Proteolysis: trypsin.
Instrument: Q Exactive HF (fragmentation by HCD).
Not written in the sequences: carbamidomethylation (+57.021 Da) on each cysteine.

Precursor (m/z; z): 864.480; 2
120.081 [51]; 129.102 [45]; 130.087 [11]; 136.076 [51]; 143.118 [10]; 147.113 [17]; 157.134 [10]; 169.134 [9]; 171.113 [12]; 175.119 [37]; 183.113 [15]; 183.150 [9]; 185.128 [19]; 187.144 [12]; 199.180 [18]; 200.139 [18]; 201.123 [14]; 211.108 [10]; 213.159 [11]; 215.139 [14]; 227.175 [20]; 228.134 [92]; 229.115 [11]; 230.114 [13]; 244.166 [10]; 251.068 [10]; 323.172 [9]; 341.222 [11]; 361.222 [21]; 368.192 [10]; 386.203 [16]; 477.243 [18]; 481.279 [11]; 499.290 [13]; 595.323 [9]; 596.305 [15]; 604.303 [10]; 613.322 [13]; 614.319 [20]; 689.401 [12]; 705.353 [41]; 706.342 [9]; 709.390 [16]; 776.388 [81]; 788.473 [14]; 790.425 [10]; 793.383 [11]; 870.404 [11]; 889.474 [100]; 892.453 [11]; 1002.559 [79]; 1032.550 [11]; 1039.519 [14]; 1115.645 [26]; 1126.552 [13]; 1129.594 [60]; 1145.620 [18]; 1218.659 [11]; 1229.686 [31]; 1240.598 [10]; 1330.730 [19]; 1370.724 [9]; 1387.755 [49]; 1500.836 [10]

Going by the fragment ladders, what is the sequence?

The uncharged mass of the precursor at m/z 864.480 (2+) is 1726.945 Da.

y fragments, read from the C-terminus, starting with one water and one proton (19.018):
y1 175.119: +156.101 = R
y3 361.222: +186.103 = tentatively S + V, order unknown
y5 604.303: +243.081 = tentatively D + Q, or E + N, or G + W, order unknown
y6 705.353: +101.050 = T
y7 776.388: +71.035 = A
y8 889.474: +113.086 = L/I
y9 1002.559: +113.085 = L/I
y10 1115.645: +113.086 = L/I
y11 1229.686: +114.041 = N
y12 1330.730: +101.044 = T
y13 1387.755: +57.025 = G
y14 1500.836: +113.081 = L/I
From the end of the y ladder to the whole peptide (MH+): 227.12 = tentatively L/I + N, or Q + V, order unknown

b-ion series, N-terminus onward, starting at 1.007 (a proton):
b2 228.134: +227.127 = tentatively A + R, or L/I + N, or Q + V, order unknown
b3 341.222: +113.088 = L/I
b5 499.290: +158.068 = tentatively A + S, or G + T, order unknown

Reading, N- to C-terminus: [gap 227.127]LGTNLLLAT[gap 243.081][gap 186.103]R (unresolved stretches are given as masses). Mass does not tell L from I, so L stands for either.

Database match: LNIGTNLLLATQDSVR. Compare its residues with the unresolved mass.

227.127 = LN (calculated 227.127)
243.081 = QD (calculated 243.086)
186.103 = SV (calculated 186.100)
Calculated mass 1726.958 Da; observed 1726.945 Da.

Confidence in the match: 90%
Fragment assignments:
* 175.119 = y1
* 361.222 = y3
* 604.303 = y5
* 705.353 = y6
* 776.388 = y7
* 889.474 = y8
* 1002.559 = y9
* 1115.645 = y10
* 1229.686 = y11
* 1330.730 = y12
* 1387.755 = y13
* 1500.836 = y14
* 228.134 = b2
* 341.222 = b3
* 499.290 = b5
* 1370.724 = y13-NH3
* 211.108 = b2-NH3
* 481.279 = b5-H2O
* 595.323 = b6-H2O
* 596.305 = b6-NH3
* 709.390 = b7-NH3
* 200.139 = a2
* 143.118 = internal IG-CO
* 157.134 = internal LA-CO
* 171.113 = internal IG
* 185.128 = internal LA
* 199.180 = internal LL-CO
* 227.175 = internal LL
* 230.114 = internal TQ
* 386.203 = internal NIGT